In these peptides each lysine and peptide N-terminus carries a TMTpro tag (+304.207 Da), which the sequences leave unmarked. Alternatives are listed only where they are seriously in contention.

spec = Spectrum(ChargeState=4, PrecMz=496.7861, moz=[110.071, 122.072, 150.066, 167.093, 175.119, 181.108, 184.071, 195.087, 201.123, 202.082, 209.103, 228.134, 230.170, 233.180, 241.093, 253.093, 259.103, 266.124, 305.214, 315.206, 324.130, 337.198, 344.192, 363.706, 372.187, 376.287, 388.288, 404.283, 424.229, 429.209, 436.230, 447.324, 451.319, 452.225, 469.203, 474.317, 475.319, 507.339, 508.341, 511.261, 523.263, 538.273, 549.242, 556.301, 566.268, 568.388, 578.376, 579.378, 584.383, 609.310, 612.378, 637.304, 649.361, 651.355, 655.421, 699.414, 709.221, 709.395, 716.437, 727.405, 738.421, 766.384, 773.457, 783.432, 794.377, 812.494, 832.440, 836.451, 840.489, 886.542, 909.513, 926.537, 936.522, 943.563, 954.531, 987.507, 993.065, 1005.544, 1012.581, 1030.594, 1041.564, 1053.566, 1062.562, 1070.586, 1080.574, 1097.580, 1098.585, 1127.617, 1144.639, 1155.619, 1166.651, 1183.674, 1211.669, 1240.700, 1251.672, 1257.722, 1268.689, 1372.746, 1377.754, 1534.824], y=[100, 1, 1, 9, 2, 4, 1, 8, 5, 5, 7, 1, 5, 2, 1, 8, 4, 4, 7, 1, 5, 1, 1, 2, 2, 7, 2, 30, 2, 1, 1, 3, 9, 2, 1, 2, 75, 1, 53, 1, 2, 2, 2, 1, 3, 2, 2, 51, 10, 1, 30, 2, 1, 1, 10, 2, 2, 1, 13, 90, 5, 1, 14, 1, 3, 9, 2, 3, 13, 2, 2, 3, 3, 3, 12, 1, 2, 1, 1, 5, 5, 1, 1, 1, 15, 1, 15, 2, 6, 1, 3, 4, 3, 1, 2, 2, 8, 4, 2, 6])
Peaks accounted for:
110.071  imm. H
167.093  int GH-CO
181.108  int AH-CO
184.071  int NS-H2O
195.087  int GH
202.082  int NS
209.103  int AH
228.134  int IN
241.093  int NSG-H2O
253.093  int HD
259.103  int NSG
266.124  int GHA
305.214  tag ion
324.130  int AHD
372.187  int INSG
376.287  a1
404.283  b1
447.324  a2
451.319  y1
475.319  b2
508.341  y2
579.378  y3
584.383  a3
612.378  b3
699.414  y4-NH3
709.395  b4-H2O
716.437  y4
727.405  b4
773.457  y5
812.494  a5
840.489  b5
886.542  y6
926.537  y7-NH3
936.522  b6-H2O
943.563  y7
954.531  b6
1012.581  y8-H2O
1030.594  y8
1041.564  b7
1070.586  a8
1080.574  b8-H2O
1098.585  b8
1127.617  y9-NH3
1144.639  y9
1183.674  a9
1211.669  b9
1240.700  y10-NH3
1251.672  b10-NH3
1257.722  y10
1268.689  b10
1372.746  y11
ID: VAHDINSGIGHAGK, probability 0.99
Mods: only the fixed ones | Elemental formula: C74[13C]14H144N22[15N]4O25 | Cleavages seen: 13 of 13 | Measured neutral mass: 1983.115 Da

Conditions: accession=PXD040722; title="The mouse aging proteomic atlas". Biological source: Mus musculus. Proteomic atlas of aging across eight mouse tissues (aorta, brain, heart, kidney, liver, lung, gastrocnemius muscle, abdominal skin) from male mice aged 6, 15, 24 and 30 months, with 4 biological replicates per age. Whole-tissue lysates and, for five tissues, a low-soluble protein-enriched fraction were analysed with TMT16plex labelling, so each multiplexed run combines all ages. The sample: strain: C57BL/6J; genotype: wild type; mixed in run: ages 6, 15, 24 and 30 months. Digestion protease: trypsin. Acquisition instrument: Orbitrap Fusion Lumos.